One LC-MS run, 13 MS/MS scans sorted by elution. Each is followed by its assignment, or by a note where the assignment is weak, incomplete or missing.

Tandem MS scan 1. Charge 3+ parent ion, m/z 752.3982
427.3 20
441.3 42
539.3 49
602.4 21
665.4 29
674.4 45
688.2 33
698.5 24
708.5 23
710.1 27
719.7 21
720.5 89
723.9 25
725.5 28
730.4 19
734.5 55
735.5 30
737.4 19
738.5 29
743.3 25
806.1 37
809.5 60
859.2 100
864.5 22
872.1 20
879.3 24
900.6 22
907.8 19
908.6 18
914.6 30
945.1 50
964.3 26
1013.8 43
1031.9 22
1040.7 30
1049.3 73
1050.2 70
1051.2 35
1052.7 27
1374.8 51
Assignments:
mz,ion
809.5,y9
1052.7,y12 +GSV
1374.8,y16
688.2,y16^2
859.2,y19^2 +RGE
945.1,y21^2 +GN[+0.9840]
539.3,b3 +[+229.1629]-HGN[+0.9840]
441.3,b6^2 +RGE
674.4,b12^2
723.9,b13^2 +V
879.3,b17^2
914.6,b18^2 +A
964.3,b19^2 +V
907.8,y20-H2O^2
864.5,b6-NH3
665.4,b12-H2O^2
734.5,y8-H2O or b5-H2O
743.3,b14-H2O^2 or y17-H2O^2
Peptide: [+229.1629]-HGN[+0.9840]RGEPGPAGSVGPVGAVGPR
Confidence: 0.85
Runners-up: none
Formula: C93[13C]4H156N31[15N]O30; Theoretical neutral mass: 2254.1770 Da; Error: -1.9 ppm; Taxon: Mus musculus; Precursor neutral mass: 2254.173 Da

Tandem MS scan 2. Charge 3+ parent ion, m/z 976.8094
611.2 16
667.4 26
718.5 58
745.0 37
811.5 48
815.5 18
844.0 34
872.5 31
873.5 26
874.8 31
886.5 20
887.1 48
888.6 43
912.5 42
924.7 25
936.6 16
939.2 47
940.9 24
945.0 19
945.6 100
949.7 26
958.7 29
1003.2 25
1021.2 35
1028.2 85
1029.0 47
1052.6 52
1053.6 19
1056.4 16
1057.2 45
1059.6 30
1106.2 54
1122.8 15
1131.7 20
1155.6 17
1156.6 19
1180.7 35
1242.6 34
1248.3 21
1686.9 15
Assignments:
mz,ion
667.4,y7
811.5,y9 +GS
924.7,y10 +I
1052.6,y12 +GA
1180.7,y13 +Q
1686.9,y19
844.0,y19^2
611.2,y21^3 +GS
1021.2,y23^2 +PP[+15.9949]
1106.2,y25^2 +P[+15.9949]G
1248.3,y28^2 +P[+15.9949]GN
718.5,b5
888.6,b7 +P[+15.9949]G
1155.6,b10 +PP[+15.9949]G
1242.6,b11 +S
874.8,b17^2
939.2,b18^2 +Q
1003.2,b20^2 +GA
1059.6,b21^2 +I
1131.7,b23^2 +GS
958.7,b19-H2O^2
1122.8,b23-H2O^2
1053.6,y12 iso1
Peptide: [+229.1629]-GFP[+15.9949]GNP[+15.9949]GPP[+15.9949]GSP[+15.9949]GAAGHQGAIGSP[+15.9949]GPAGPR
Confidence: 0.25
Runners-up: [+229.1629]-GFP[+15.9949]GNPGP[+15.9949]P[+15.9949]GSP[+15.9949]GAAGHQGAIGSP[+15.9949]GPAGPR [0.10]
Localization is not certain.
Precursor neutral mass: 2927.406 Da

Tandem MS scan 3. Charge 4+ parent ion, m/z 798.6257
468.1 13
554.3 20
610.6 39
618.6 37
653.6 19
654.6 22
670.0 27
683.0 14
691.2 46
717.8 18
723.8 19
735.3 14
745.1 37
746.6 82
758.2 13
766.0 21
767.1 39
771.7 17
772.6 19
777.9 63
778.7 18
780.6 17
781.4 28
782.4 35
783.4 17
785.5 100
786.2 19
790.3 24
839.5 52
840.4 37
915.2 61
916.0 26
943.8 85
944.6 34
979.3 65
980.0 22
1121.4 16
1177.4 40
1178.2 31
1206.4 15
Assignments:
mz,ion
618.6,y6
746.6,y8 +GA
781.4,y16^2
915.2,y19^2 +PP[+15.9949]G
610.6,y19^3
979.3,y21^2 +AG
1177.4,y25^2
785.5,y25^3
554.3,b4
782.4,b6 +PM
839.5,b7 +G
772.6,y16-H2O^2
943.8,y20^2 or b19-H2O^2
783.4,b6 iso1
Peptide: [+229.1629]-GPP[+15.9949]GPMGP[+15.9949]P[+15.9949]GLAGPP[+15.9949]GESGREGSP[+15.9949]GAEGSP[+15.9949]GR
Confidence: 0.35
Runners-up: none
Precursor neutral mass: 3190.474 Da

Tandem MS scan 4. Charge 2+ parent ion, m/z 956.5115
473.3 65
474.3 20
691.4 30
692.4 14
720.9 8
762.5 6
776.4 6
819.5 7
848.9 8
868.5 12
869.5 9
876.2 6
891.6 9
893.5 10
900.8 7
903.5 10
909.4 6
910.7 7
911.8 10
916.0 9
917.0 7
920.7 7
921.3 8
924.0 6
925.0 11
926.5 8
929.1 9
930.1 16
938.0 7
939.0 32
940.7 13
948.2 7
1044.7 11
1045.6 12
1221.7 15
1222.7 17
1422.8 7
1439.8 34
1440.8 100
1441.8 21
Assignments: -
Peptide: not identified
Precursor neutral mass: 1911.008 Da

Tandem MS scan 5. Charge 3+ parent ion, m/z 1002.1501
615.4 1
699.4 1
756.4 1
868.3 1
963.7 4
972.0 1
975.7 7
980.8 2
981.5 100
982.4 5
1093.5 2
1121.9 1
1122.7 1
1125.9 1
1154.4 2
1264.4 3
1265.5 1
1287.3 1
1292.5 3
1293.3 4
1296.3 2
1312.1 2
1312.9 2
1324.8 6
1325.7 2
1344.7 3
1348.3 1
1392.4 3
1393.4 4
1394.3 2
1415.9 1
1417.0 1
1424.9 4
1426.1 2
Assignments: -
Peptide: unidentified
Precursor neutral mass: 3003.428 Da

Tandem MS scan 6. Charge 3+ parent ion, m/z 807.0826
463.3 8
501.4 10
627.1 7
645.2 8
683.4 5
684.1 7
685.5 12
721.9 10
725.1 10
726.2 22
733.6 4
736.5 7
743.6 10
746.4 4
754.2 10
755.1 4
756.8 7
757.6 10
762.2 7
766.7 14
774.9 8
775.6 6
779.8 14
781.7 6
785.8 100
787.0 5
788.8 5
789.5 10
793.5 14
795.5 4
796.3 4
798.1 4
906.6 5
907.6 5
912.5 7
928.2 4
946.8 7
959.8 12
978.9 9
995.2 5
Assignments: -
Peptide: not identified
Precursor neutral mass: 2418.226 Da

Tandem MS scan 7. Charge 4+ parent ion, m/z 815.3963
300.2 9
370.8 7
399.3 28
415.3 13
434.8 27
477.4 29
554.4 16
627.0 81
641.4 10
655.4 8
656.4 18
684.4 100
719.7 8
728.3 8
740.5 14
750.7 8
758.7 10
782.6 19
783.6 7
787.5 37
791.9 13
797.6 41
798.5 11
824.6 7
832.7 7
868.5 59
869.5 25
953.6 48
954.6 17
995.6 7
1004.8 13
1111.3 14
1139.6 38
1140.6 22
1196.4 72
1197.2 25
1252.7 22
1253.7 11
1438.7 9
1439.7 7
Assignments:
mz,ion
554.4,y6
655.4,y7 +T
953.6,y10 +P[+15.9949]GQ
477.4,y10^2
1139.6,y12 +GE
1252.7,y13 +P[+15.9949]
627.0,y13^2
1438.7,y15 +GE
832.7,y18^2 +GPA
1111.3,y23^2
1196.4,y25^2 +P[+15.9949]G
641.4,b5
740.5,b6 +V
370.8,b6^2
797.6,b7 +G
399.3,b7^2
868.5,b8 +A
434.8,b8^2
798.5,b7 iso1
869.5,b8 iso1
954.6,y10 iso1
1140.6,y12 iso1
1253.7,y13 iso1
1439.7,y15 iso1
Peptide: [+229.1629]-GP[+15.9949]P[+15.9949]GAVGAP[+15.9949]GPQGFQGPAGEP[+15.9949]GEP[+15.9949]GQTGPAGPR
Confidence: 0.35
Runners-up: none
Precursor neutral mass: 3257.556 Da

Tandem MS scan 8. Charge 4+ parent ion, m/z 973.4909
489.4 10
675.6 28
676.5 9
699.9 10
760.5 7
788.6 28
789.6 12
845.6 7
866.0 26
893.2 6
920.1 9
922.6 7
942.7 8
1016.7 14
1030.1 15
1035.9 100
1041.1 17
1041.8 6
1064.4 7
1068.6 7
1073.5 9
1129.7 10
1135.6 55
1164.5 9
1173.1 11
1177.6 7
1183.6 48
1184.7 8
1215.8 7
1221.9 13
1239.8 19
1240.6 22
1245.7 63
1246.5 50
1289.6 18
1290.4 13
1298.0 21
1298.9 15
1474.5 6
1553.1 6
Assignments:
mz,ion
675.6,y4
845.6,y6 +GI
699.9,y19^3
1289.6,y25^2
489.4,b3 +[+229.1629]-DGS
1016.7,b31^3
760.5,a6
788.6,y5 or b6
676.5,y4 iso1
Peptide: [+229.1629]-DGSP[+15.9949]GEP[+15.9949]GANGLPGAAGERGPSGFRGPAGPNGIP[+15.9949]GEK[+229.1629]
Confidence: 0.20
Runners-up: [+229.1629]-DGSPGEP[+15.9949]GANGLP[+15.9949]GAAGERGPSGFRGPAGPNGIP[+15.9949]GEK[+229.1629] [0.10]; [+229.1629]-DGSP[+15.9949]GEPGANGLP[+15.9949]GAAGERGPSGFRGPAGPNGIP[+15.9949]GEK[+229.1629] [0.10]
Localization is not certain.
Precursor neutral mass: 3889.934 Da

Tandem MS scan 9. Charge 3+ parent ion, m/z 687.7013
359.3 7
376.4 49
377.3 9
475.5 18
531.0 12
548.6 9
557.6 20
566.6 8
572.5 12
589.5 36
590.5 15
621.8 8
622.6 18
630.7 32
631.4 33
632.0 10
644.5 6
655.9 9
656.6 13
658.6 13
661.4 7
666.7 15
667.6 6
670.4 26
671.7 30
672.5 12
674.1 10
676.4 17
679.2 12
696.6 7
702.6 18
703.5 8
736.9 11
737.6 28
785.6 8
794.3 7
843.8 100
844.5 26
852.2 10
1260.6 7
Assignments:
mz,ion
376.4,y1 +K[+229.1629]
475.5,y2 +V
589.5,y3 +N
702.6,y4 +L
531.0,b9^2
566.6,b10^2 +A
1260.6,b11 +E
736.9,b13^2 +VL
794.3,b14^2 +N
843.8,b15^2 +V
359.3,y1-NH3
572.5,y3-NH3
557.6,b10-H2O^2
671.7,b12-H2O^2
630.7,y10^2 or b11^2
377.3,y1 iso1
590.5,y3 iso1
703.5,y4 iso1
Peptide: [+229.1629]-SPSEN[+0.9840]GGNSAEVLNVK[+229.1629]
Confidence: 0.65
Runners-up: none
Precursor neutral mass: 2060.082 Da

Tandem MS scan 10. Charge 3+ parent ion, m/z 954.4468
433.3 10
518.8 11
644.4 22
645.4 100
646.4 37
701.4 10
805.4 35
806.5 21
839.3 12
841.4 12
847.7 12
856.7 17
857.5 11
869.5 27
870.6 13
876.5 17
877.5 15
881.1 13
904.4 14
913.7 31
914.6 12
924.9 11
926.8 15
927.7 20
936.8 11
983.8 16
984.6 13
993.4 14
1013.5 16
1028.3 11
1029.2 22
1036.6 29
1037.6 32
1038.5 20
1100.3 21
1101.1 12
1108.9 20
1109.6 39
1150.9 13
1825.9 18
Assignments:
mz,ion
433.3,y2 +GK[+229.1629]
645.4,y4 +PD
805.4,y5 +C[+57.0215]
876.5,y6 +A
1036.6,y7 +C[+57.0215]
518.8,y7^2
881.1,y13^2
644.4,b4
701.4,b5 +G
869.5,b7 +PA
1013.5,b9 +GS
856.7,b15^2
993.4,b17^2 +IC[+57.0215]
847.7,b15-H2O^2
841.4,a7
904.4,b16-H2O^2 or b16-NH3^2
1108.9,b19^2 or y19^2
646.4,y4 iso1
806.5,y5 iso1
870.6,b7 iso1
Peptide: [+229.1629]-QGTQGPAGSSN[+0.9840]GFYEIC[+57.0215]AC[+57.0215]PDGK[+229.1629] with an M+1 precursor
Confidence: 0.90
Runners-up: none
Formula: C115[13C]8H188N30[15N]2O42S2; Theoretical neutral mass: 2859.3209 Da; Taxon: Mus musculus; Precursor neutral mass: 2860.319 Da (M+1 peak)

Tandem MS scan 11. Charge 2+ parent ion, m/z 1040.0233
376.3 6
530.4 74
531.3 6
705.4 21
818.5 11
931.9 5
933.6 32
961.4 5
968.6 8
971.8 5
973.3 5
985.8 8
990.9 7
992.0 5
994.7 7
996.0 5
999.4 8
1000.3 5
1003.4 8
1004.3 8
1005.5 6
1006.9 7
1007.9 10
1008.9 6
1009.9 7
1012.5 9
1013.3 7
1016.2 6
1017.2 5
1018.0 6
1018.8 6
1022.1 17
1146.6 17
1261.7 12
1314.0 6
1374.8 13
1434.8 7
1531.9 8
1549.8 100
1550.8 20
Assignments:
mz,ion
376.3,y1 +K[+229.1629]
530.4,y3 +PG
1146.6,y8
1261.7,y9 +N[+0.9840]
1374.8,y10 +I
705.4,b4
818.5,b5 +I
933.6,b6 +N[+0.9840]
1434.8,b10
1549.8,b11 +D
1531.9,b11-H2O
531.3,y3 iso1
1550.8,b11 iso1
Peptide: [+229.1629]-TC[+57.0215]VDIN[+0.9840]EC[+57.0215]VLDPGK[+229.1629]
Confidence: 0.99
Runners-up: none
Formula: C82[13C]8H149N19[15N]2O30S2; Theoretical neutral mass: 2078.0430 Da; Error: -5.3 ppm; Taxon: Mus musculus; Precursor neutral mass: 2078.032 Da

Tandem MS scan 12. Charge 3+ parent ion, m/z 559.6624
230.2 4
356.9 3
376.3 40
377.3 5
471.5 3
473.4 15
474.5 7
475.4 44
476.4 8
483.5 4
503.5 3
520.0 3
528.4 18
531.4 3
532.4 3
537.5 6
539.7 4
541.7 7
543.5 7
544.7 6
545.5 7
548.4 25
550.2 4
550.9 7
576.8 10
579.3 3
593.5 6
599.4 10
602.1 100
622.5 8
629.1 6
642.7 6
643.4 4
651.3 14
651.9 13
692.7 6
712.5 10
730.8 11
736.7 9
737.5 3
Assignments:
mz,ion
376.3,y1 +K[+229.1629]
475.4,y2 +V
622.5,y3 +F
736.7,y4 +N
483.5,y6^2 +ND
599.4,b5
712.5,b6 +L
356.9,b6^2
471.5,b8^2 +ND
602.1,b10^2 +NF
651.3,b11^2 +V
528.4,b4 or b9^2
377.3,y1 iso1
476.4,y2 iso1
Peptide: [+229.1629]-GAGIALNDNFVK[+229.1629]
Confidence: 0.99
Runners-up: none
Formula: C70[13C]8H127N17[15N]2O21; Theoretical neutral mass: 1675.9663 Da; Error: -0.6 ppm; Precursor neutral mass: 1675.965 Da; Cleavage: one end was not made by the enzyme

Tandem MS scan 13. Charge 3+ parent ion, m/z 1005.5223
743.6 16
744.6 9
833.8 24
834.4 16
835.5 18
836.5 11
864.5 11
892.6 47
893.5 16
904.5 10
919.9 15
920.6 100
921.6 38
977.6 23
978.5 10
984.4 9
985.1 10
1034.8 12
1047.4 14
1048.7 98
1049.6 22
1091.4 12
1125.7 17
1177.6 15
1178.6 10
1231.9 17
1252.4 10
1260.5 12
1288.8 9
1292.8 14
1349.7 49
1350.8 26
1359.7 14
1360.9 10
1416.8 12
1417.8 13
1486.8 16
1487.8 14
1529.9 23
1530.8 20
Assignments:
mz,ion
920.6,y10
1048.7,y12 +GA
743.6,y16^2
835.5,b6
892.6,b7 +G
1288.8,b11
1359.7,b12 +A
1416.8,b13 +G
1529.9,b14 +L
984.4,b18^2
977.6,a8
836.5,b6 iso1
893.5,b7 iso1
921.6,y10 iso1
1049.6,y12 iso1
1360.9,b12 iso1
1417.8,b13 iso1
1530.8,b14 iso1
Peptide: [+229.1629]-GYSGLQGLP[+15.9949]GLAGLHGDQGAP[+15.9949]GPVGPAGPR
Confidence: 0.35
Runners-up: none
Precursor neutral mass: 3013.545 Da

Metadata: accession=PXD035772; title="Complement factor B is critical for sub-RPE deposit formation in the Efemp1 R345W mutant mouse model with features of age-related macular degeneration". This one is from Mus musculus. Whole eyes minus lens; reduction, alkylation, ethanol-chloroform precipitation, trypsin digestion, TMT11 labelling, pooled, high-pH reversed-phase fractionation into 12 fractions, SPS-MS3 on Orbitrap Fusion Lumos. Enzymatic digestion was performed using trypsin. For these measurements the instrument was Orbitrap Fusion Lumos and fragmentation was done by CID. Fragment masses are of low resolution, good to about 0.5 m/z.